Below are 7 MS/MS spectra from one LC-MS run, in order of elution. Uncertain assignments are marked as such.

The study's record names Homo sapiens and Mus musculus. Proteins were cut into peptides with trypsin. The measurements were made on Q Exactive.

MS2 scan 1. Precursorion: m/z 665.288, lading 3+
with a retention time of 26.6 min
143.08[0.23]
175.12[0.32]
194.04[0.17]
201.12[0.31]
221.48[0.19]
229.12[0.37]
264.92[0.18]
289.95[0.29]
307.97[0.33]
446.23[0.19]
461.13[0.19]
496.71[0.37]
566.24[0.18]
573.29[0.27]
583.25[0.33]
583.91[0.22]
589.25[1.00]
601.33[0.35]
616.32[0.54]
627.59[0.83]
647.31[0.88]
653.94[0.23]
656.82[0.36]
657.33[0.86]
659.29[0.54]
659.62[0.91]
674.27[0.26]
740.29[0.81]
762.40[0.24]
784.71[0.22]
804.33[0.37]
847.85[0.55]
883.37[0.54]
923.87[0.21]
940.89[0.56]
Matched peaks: 589.25 y16^3; 659.62 prec-NH3^3; 647.31 y6; 627.59 y17^3; 740.29 y13^2; 940.89 y17^2; 847.85 y15^2; 659.29 prec-H2O^3; 883.37 y16^2; 496.71 y9^2; 229.12 b2; 804.33 y14^2; 175.12 y1; 201.12 a2; 674.27 b12^2; 446.23 y4
Plausible peptides:
  IDASKNEEDEGHSNSSPR, carrying a sodium ion in place of a proton (+21.982 Da) at an undetermined site, 90%

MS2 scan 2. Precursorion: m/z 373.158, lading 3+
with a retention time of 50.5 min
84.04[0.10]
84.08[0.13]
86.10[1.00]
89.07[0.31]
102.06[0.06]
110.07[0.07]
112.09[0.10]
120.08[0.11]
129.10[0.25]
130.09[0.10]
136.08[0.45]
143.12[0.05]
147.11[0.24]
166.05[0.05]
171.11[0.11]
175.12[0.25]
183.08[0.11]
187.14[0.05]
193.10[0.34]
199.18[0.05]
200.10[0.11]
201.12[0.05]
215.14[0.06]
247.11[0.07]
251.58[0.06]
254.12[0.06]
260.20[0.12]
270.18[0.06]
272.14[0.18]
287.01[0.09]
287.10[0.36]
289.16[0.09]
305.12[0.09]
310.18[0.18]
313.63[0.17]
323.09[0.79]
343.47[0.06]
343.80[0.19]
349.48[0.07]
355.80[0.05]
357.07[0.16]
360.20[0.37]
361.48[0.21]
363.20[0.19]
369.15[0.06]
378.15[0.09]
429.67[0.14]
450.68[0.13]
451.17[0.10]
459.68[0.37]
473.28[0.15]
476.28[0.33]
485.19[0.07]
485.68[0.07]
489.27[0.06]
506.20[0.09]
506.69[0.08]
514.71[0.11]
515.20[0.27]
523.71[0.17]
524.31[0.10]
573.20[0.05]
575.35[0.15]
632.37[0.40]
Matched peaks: 86.10 Imm-L/I; 136.08 Imm-Y; 459.68 y7^2; 360.20 y3; 515.20 y8-NH3^2; 175.12 y1; 272.14 y2-NH3; 313.63 y5^2; 523.71 y8^2; 473.28 y4; 450.68 y7-H2O^2; 200.10 b2; 183.08 b2-NH3; 514.71 y8-H2O^2; 451.17 y7-NH3^2; 112.09 Imm-R-NH3; 84.04 Imm-E-H2O; 289.16 y2; 305.12 y5-NH3^2; 378.15 y6^2; 349.48 y8^3; 369.15 y6-H2O^2; 102.06 Imm-E
Plausible peptides:
  AQYEDIANR, carrying a calcium ion in place of two protons (+37.947 Da) at an undetermined site, 90%

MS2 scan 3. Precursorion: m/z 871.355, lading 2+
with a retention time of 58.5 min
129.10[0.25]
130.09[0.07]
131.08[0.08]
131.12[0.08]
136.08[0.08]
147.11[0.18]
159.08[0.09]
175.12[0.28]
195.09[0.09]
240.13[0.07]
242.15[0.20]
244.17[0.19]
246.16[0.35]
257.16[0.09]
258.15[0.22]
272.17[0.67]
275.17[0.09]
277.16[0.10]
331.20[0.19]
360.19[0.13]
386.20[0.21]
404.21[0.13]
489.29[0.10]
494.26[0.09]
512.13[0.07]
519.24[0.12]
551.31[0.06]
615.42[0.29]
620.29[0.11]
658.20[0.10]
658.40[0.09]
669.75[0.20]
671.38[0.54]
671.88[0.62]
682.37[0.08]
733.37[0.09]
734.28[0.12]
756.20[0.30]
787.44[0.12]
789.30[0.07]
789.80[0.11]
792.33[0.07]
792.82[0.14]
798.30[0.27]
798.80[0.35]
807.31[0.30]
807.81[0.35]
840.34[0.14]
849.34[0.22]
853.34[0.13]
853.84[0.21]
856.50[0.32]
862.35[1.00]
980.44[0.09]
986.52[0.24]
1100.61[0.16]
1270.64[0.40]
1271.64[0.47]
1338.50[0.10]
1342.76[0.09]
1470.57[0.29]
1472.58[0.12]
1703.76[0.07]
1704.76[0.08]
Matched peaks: 862.35 prec-H2O^2; 756.20 b7; 129.10 y1-H2O; 986.52 y9; 258.15 y2-NH3; 386.20 y3-H2O; 147.11 y1; 404.21 y3; 519.24 y4; 620.29 y5; 1338.50 b13; 257.16 y2-H2O; 275.17 y2; 733.37 y6; 159.08 b2; 131.08 a2; 792.33 y14^2; 512.13 b5; 130.09 y1-NH3
Plausible peptides:
  SAGEEEDGPVLTDEQK plus a calcium ion in place of two protons (+37.947 Da), site not determined, 90%
Organism: Homo sapiens

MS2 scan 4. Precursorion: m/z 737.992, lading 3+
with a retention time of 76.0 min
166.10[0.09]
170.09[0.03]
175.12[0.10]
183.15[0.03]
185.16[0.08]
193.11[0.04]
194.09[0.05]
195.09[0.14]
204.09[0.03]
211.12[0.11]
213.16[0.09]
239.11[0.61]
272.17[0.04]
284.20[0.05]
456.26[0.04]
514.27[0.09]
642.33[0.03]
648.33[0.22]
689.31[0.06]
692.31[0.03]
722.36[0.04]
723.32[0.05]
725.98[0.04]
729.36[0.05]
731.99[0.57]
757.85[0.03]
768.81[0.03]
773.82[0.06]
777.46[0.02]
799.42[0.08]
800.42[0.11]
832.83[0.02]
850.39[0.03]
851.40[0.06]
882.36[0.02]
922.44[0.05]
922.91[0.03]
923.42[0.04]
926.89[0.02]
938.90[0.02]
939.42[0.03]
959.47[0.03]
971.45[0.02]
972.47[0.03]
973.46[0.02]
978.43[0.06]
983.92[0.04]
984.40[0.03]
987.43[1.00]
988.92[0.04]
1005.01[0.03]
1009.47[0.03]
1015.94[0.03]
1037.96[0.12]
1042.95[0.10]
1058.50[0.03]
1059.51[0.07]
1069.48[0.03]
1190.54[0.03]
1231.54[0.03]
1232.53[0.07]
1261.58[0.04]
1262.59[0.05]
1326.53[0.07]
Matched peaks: 987.43 y16^2; 239.11 b2; 731.99 prec-H2O^3; 648.33 y5; 1037.96 y17^2; 211.12 a2; 213.16 internal-LV; 185.16 internal-LV-CO; 978.43 y16-H2O^2; 773.82 b13-H2O^2; 850.39 y7; 692.31 y17^3; 882.36 y14^2; 832.83 y13^2; 938.90 y15^2
Plausible peptides:
  HTPLVEFEEEESDKRESE with a sodium ion in place of a proton (+21.982 Da); the site is not settled, 40%
  something unlisted, 60%

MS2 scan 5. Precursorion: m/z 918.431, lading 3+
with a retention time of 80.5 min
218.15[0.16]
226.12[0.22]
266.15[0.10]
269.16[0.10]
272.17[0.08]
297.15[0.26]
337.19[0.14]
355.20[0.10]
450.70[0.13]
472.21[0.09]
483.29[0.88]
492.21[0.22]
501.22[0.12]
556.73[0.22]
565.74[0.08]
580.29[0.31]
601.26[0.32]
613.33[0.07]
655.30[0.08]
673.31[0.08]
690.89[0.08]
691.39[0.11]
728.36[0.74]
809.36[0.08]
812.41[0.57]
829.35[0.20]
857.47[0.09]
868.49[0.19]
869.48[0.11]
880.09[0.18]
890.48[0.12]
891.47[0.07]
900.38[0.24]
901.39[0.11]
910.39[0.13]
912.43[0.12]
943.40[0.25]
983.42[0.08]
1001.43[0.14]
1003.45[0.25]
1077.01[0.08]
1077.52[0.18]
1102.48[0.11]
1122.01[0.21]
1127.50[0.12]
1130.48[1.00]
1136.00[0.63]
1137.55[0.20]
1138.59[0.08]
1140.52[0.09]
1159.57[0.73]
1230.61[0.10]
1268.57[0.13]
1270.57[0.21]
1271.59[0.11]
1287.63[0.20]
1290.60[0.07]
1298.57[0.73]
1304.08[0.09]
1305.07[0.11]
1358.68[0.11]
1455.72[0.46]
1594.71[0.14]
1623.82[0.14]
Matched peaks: 1130.48 b10; 483.29 y5; 728.36 y16^2; 1159.57 y12; 1298.57 b12; 1136.00 b23^2; 812.41 y18^2; 1455.72 y16; 601.26 b5; 580.29 y12^2; 297.15 internal-APAG; 943.40 b19^2; 900.38 b8; 492.21 b9-H2O^2; 226.12 internal-QP; 556.73 b10-H2O^2; 1270.57 a12; 829.35 b7; 1287.63 y14; 868.49 y9; 880.09 y27^3; 218.15 y2; 1623.82 y18; 337.19 internal-PAPA; 1001.43 b9; 1594.71 b16; 450.70 b8^2; 1268.57 b26^2; 912.43 prec-H2O^3; 501.22 b9^2; 1127.50 b23-NH3^2; 1358.68 y15; 1102.48 a10; 266.15 internal-PAP; 1230.61 y13; 472.21 b4; 1304.08 b27^2; 1077.01 y23^2; 983.42 b9-H2O; 565.74 b10^2
Plausible peptides:
  DRAEEPMATEPAPAGAPGDLGSQPPAAK with a sodium ion in place of a proton (+21.982 Da); the site is not settled, 90%
Organism: Homo sapiens

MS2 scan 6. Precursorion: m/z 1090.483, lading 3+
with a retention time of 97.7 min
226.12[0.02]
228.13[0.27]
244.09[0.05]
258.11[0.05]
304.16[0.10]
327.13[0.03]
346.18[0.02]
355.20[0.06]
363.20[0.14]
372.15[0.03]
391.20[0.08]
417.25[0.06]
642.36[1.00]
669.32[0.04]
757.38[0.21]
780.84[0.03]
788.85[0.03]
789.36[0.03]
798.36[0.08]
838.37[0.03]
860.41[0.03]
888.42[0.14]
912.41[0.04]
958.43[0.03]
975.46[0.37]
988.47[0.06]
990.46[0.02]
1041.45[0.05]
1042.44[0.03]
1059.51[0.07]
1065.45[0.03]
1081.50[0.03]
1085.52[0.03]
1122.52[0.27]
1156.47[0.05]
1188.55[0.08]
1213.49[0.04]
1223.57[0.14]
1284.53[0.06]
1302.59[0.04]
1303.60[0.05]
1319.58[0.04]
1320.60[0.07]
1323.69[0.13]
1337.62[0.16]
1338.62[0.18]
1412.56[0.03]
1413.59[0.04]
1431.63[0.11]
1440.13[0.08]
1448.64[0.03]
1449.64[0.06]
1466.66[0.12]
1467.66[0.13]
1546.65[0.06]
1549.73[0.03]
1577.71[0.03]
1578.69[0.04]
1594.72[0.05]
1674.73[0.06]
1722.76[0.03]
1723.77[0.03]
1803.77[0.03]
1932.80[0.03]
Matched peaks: 642.36 y5; 975.46 y8; 1122.52 y9; 228.13 b3; 757.38 y6; 1338.62 y11 iso1; 1337.62 y11; 888.42 y7; 1223.57 y10; 363.20 a4; 1467.66 y12 iso1; 1466.66 y12; 1431.63 b13; 304.16 y2; 391.20 b4; 1188.55 b11; 1059.51 b10; 1320.60 y11-NH3; 417.25 y3; 1546.65 b14; 988.47 b9; 1449.64 y12-NH3; 355.20 internal-PEK; 1674.73 b16; 258.11 internal-QE; 1594.72 y13; 244.09 internal-DQ; 1303.60 b12 iso1; 669.32 internal-PEKDQA; 1302.59 b12; 1448.64 y12-H2O; 860.41 b8; 1723.77 y15 iso1; 1065.45 b20-NH3^2; 372.15 internal-QEN; 789.36 y13-NH3^2; 958.43 y8-NH3; 1722.76 y15; 788.85 y13-H2O^2; 226.12 internal-PQ
Plausible peptides:
  AGVYPEKDQAENEDGAQENTFSMDPQLER via the M+1 peak, 80%
  AGVYPEKDQAENEDGAQ[+0.9840]ENTFSMDPQLER, 5%
  something unlisted, 15%

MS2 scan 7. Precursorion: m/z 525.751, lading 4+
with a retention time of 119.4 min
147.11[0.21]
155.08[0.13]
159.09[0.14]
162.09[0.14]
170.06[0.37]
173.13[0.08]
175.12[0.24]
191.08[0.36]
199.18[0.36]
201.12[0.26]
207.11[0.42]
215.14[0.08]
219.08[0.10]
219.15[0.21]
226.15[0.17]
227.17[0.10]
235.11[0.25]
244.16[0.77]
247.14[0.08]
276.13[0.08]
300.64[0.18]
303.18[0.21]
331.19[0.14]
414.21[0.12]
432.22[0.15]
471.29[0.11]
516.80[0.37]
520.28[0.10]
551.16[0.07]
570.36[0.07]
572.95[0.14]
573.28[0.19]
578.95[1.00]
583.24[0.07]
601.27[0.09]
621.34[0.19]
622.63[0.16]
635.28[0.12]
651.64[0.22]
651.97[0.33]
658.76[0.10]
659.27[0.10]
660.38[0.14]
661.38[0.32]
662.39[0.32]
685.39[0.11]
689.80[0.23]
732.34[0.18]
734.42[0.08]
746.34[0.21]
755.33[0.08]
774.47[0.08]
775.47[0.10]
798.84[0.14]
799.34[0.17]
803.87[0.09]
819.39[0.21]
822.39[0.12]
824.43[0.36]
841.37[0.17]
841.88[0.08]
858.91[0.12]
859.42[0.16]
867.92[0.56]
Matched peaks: -
Plausible peptides: unknown